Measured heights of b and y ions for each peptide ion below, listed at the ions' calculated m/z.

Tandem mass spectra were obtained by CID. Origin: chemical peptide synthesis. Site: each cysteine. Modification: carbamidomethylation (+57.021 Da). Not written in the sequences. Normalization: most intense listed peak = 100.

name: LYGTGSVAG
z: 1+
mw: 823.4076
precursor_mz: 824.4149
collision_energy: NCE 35
ions:
- [390.198, 4, "y5"]
- [435.224, 7, "b4"]
- [491.246, 18, "y6"]
- [492.245, 7, "b5"]
- [548.267, 68, "y7"]
- [579.277, 14, "b6"]
- [678.346, 100, "b7"]
- [711.331, 7, "y8"]
- [749.383, 82, "b8"]

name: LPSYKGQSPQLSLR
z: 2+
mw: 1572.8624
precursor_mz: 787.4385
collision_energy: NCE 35
ions:
- [288.203, 2, "y2"]
- [298.176, 2, "b3"]
- [375.235, 5, "y3"]
- [461.239, 7, "b4"]
- [488.319, 3, "y4"]
- [557.322, 14, "y10^2"]
- [589.334, 18, "b5"]
- [616.378, 2, "y5"]
- [638.854, 26, "y11^2"]
- [646.356, 4, "b6"]
- [682.370, 26, "y12^2"]
- [713.430, 31, "y6"]
- [730.896, 49, "y13^2"]
- [774.414, 9, "b7"]
- [800.462, 28, "y7"]
- [861.446, 9, "b8"]
- [928.521, 14, "y8"]
- [985.543, 100, "y9"]
- [1086.558, 2, "b10"]
- [1113.637, 21, "y10"]
- [1199.642, 4, "b11"]
- [1276.701, 8, "y11"]
- [1286.674, 2, "b12"]
- [1363.733, 9, "y12"]
- [1399.758, 3, "b13"]

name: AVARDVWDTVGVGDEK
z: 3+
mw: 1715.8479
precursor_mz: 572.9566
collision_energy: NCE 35
ions:
- [276.155, 6, "y2"]
- [302.650, 3, "y6^2"]
- [352.185, 3, "y7^2"]
- [391.182, 6, "y3"]
- [399.716, 5, "b7^2"]
- [402.709, 3, "y8^2"]
- [448.204, 18, "y4"]
- [457.230, 7, "b8^2"]
- [460.222, 2, "y9^2"]
- [507.754, 25, "b9^2"]
- [513.278, 2, "b5"]
- [547.272, 13, "y5"]
- [553.262, 6, "y10^2"]
- [557.288, 82, "b10^2"]
- [585.799, 14, "b11^2"]
- [604.294, 100, "y6"]
- [612.346, 7, "b6"]
- [635.333, 22, "b12^2"]
- [660.309, 2, "y12^2"]
- [663.844, 10, "b13^2"]
- [703.362, 8, "y7"]
- [721.357, 4, "b14^2"]
- [738.360, 1, "y13^2"]
- [773.878, 10, "y14^2"]
- [785.878, 2, "b15^2"]
- [798.426, 4, "b7"]
- [804.410, 5, "y8"]
- [913.453, 3, "b8"]
- [919.437, 5, "y9"]
- [1014.500, 6, "b9"]

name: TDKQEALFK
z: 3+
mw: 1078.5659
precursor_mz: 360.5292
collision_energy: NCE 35
ions:
- [147.113, 12, "y1"]
- [173.092, 3, "b3^2"]
- [204.136, 8, "y3^2"]
- [217.082, 20, "b2"]
- [237.121, 3, "b4^2"]
- [239.655, 8, "y4^2"]
- [294.181, 41, "y2"]
- [301.643, 18, "b5^2"]
- [304.176, 10, "y5^2"]
- [337.161, 60, "b6^2"]
- [345.177, 8, "b3"]
- [368.205, 1, "y6^2"]
- [393.703, 6, "b7^2"]
- [407.265, 97, "y3"]
- [432.253, 70, "y7^2"]
- [467.237, 4, "b8^2"]
- [473.235, 12, "b4"]
- [478.302, 43, "y4"]
- [489.766, 100, "y8^2"]
- [602.278, 8, "b5"]
- [607.345, 11, "y5"]
- [673.315, 8, "b6"]
- [735.404, 4, "y6"]
- [786.399, 3, "b7"]

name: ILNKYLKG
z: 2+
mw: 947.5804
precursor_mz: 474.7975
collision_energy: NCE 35
ions:
- [204.134, 11, "y2"]
- [227.175, 28, "b2"]
- [317.218, 5, "y3"]
- [341.218, 6, "b3"]
- [361.713, 23, "y6^2"]
- [418.255, 38, "y7^2"]
- [437.281, 19, "b7^2"]
- [469.313, 4, "b4"]
- [480.282, 7, "y4"]
- [608.377, 12, "y5"]
- [632.377, 7, "b5"]
- [722.420, 100, "y6"]
- [745.461, 35, "b6"]
- [835.504, 16, "y7"]

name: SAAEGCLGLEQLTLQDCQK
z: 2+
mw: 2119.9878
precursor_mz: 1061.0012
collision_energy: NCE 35
ions:
- [359.156, 2, "b4"]
- [435.202, 15, "y3"]
- [550.229, 51, "y4"]
- [576.208, 4, "b6"]
- [678.288, 55, "y5"]
- [689.292, 13, "b7"]
- [746.314, 6, "b8"]
- [773.401, 3, "y13^2"]
- [791.372, 66, "y6"]
- [853.416, 8, "y14^2"]
- [859.398, 17, "b9"]
- [881.927, 28, "y15^2"]
- [892.419, 100, "y7"]
- [946.448, 20, "y16^2"]
- [981.967, 41, "y17^2"]
- [988.440, 26, "b10"]
- [1005.503, 38, "y8"]
- [1017.485, 3, "y18^2"]
- [1116.499, 35, "b11"]
- [1133.562, 41, "y9"]
- [1229.583, 51, "b12"]
- [1262.604, 65, "y10"]
- [1330.631, 24, "b13"]
- [1375.689, 16, "y11"]
- [1432.710, 80, "y12"]
- [1443.715, 22, "b14"]
- [1545.794, 21, "y13"]
- [1571.773, 34, "b15"]
- [1686.800, 13, "b16"]
- [1705.825, 5, "y14"]
- [1762.846, 6, "y15"]
- [1846.831, 2, "b17"]
- [1974.890, 5, "b18"]

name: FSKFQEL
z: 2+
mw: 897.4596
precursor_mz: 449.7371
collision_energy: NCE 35
ions:
- [132.102, 14, "y1"]
- [235.108, 39, "b2"]
- [261.145, 15, "y2"]
- [319.668, 5, "b5^2"]
- [363.203, 13, "b3"]
- [376.203, 34, "y6^2"]
- [384.190, 89, "b6^2"]
- [389.203, 6, "y3"]
- [510.271, 8, "b4"]
- [536.271, 12, "y4"]
- [638.330, 66, "b5"]
- [664.366, 79, "y5"]
- [751.398, 38, "y6"]
- [767.372, 100, "b6"]

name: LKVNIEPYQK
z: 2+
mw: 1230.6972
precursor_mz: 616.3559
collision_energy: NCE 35
ions:
- [242.186, 19, "b2"]
- [341.255, 11, "b3"]
- [389.211, 2, "y6^2"]
- [438.235, 7, "y3"]
- [455.298, 4, "b4"]
- [535.287, 49, "y4"]
- [559.814, 25, "y9^2"]
- [568.382, 18, "b5"]
- [664.330, 29, "y5"]
- [697.424, 28, "b6"]
- [777.414, 14, "y6"]
- [891.457, 49, "y7"]
- [957.540, 4, "b8"]
- [990.525, 100, "y8"]
- [1085.599, 12, "b9"]

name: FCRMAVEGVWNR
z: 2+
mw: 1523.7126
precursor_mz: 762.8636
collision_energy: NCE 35
ions:
- [289.162, 6, "y2"]
- [308.106, 7, "b2"]
- [430.225, 3, "y7^2"]
- [447.702, 11, "b7^2"]
- [464.207, 12, "b3"]
- [465.743, 6, "y8^2"]
- [475.241, 13, "y3"]
- [476.212, 4, "b8^2"]
- [525.747, 2, "b9^2"]
- [531.263, 3, "y9^2"]
- [574.310, 8, "y4"]
- [595.248, 4, "b4"]
- [609.314, 14, "y10^2"]
- [618.786, 3, "b10^2"]
- [631.331, 100, "y5"]
- [666.285, 10, "b5"]
- [675.808, 3, "b11^2"]
- [689.329, 11, "y11^2"]
- [765.353, 1, "b6"]
- [859.442, 19, "y7"]
- [894.396, 66, "b7"]
- [930.479, 28, "y8"]
- [951.418, 8, "b8"]
- [1050.486, 37, "b9"]
- [1061.520, 44, "y9"]
- [1236.565, 6, "b10"]
- [1350.608, 26, "b11"]

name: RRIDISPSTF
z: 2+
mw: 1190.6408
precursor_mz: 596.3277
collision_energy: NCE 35
ions:
- [267.134, 12, "y2"]
- [313.210, 10, "b2"]
- [327.706, 2, "b5^2"]
- [354.166, 15, "y3"]
- [371.222, 9, "b6^2"]
- [419.748, 3, "b7^2"]
- [426.294, 5, "b3"]
- [451.219, 76, "y4"]
- [463.264, 14, "b8^2"]
- [513.788, 27, "b9^2"]
- [518.277, 2, "y9^2"]
- [538.251, 20, "y5"]
- [541.320, 100, "b4"]
- [651.335, 15, "y6"]
- [654.405, 14, "b5"]
- [741.437, 4, "b6"]
- [766.362, 1, "y7"]
- [879.446, 2, "y8"]
- [1026.569, 2, "b9"]
- [1035.547, 1, "y9"]

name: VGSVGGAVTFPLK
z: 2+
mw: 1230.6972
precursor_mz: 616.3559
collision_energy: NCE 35
ions:
- [244.129, 5, "b3"]
- [260.197, 1, "y2"]
- [343.198, 5, "b4"]
- [357.250, 29, "y3"]
- [400.219, 4, "b5"]
- [457.241, 1, "b6"]
- [494.795, 4, "y10^2"]
- [504.318, 32, "y4"]
- [528.278, 6, "b7"]
- [538.311, 7, "y11^2"]
- [566.822, 5, "y12^2"]
- [605.366, 20, "y5"]
- [627.346, 3, "b8"]
- [704.434, 30, "y6"]
- [728.394, 11, "b9"]
- [775.471, 11, "y7"]
- [832.493, 41, "y8"]
- [875.462, 10, "b10"]
- [889.514, 100, "y9"]
- [988.583, 11, "y10"]
- [1075.615, 4, "y11"]
- [1085.599, 5, "b12"]
- [1132.636, 3, "y12"]